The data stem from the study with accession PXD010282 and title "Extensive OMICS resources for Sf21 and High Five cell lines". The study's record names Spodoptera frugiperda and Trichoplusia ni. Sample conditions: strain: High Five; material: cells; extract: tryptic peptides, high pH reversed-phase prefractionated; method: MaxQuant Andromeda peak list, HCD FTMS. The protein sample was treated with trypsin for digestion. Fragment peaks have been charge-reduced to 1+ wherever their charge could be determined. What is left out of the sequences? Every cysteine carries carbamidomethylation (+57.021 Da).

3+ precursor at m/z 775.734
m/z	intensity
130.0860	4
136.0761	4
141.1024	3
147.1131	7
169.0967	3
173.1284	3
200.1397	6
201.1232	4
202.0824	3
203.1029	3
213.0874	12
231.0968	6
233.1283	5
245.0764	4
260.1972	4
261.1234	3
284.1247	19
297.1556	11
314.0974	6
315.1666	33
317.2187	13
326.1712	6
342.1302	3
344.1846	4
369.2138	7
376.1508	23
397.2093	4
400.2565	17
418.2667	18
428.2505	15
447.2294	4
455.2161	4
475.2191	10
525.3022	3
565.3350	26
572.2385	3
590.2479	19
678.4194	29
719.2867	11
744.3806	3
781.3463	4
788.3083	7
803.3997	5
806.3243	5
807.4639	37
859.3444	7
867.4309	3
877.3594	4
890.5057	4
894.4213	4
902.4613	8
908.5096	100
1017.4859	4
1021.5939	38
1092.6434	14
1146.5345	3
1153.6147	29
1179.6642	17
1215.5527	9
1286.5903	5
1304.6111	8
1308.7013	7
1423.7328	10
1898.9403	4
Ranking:
  ISNLPYDVDESAITELFTGLK | 0.99
Chemical formula: C105H165N23O36
Calculated mass: 2324.1788 Da
Explained intensity: 79%
Bond coverage: 17 of 20
Species: Trichoplusia ni
Fragment annotation: y1-NH3 (130.0860), immonium Y (136.0761), y1 (147.1131), a2 (173.1284), b2 (201.1232), internal SN (202.0824), internal TE-CO (203.1029), internal TE-H2O (213.0874), internal TE (231.0968), internal PY-CO (233.1283), internal DE (245.0764), y2 (260.1972), internal PY (261.1234), b3-H2O (297.1556), b3 (315.1666), y3 (317.2187), internal ITE-H2O (326.1712), internal ITE (344.1846), internal PYD (376.1508), y4-H2O (400.2565), y4 (418.2667), b4 (428.2505), internal PYDV (475.2191), b5 (525.3022), y5 (565.3350), internal PYDVD (590.2479), y6 (678.4194), internal PYDVDE (719.2867), b7 (803.3997), y7 (807.4639), y8-H2O (890.5057), b8 (902.4613), y8 (908.5096), b9 (1017.4859), y9 (1021.5939), b10 (1146.5345), y11 (1179.6642), b11-H2O (1215.5527), b12-H2O (1286.5903), b12 (1304.6111), y12 (1308.7013), y13 (1423.7328)